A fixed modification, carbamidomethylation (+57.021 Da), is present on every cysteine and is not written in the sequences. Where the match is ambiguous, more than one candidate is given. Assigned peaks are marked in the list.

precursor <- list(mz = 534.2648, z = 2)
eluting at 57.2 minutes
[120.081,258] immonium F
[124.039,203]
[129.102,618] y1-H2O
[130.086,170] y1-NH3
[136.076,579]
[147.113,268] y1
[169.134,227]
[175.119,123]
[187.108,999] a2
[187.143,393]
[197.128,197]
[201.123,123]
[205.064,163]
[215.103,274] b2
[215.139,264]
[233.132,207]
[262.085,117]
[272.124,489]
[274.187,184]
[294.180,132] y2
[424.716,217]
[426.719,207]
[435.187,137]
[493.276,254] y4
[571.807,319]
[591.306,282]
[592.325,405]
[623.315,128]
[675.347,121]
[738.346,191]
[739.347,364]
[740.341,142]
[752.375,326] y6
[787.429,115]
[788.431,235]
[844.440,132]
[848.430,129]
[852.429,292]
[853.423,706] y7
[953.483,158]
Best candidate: DVTCVAQFK
Probability: 0.99
Modified residues: only the fixed ones
Chemical formula: C46H74N12O15S
Theoretical neutral mass: 1066.5117 Da
Error: +3.1 ppm
Explained intensity: 37%
Bond coverage: 5 of 8
From protein: Isoleucine--tRNA ligase (ileS, A0A6N2TT18)
Location: 207-215
Neutral mass: 1066.515 Da
Order not shown by the fragments: D1-V2, C4-V5, A6-Q7

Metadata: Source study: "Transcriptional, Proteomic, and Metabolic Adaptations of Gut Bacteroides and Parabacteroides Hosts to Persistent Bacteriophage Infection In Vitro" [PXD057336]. Proteolysis was carried out with trypsin. Fragmentation was carried out by HCD, with Orbitrap Exploris 480 as the instrument.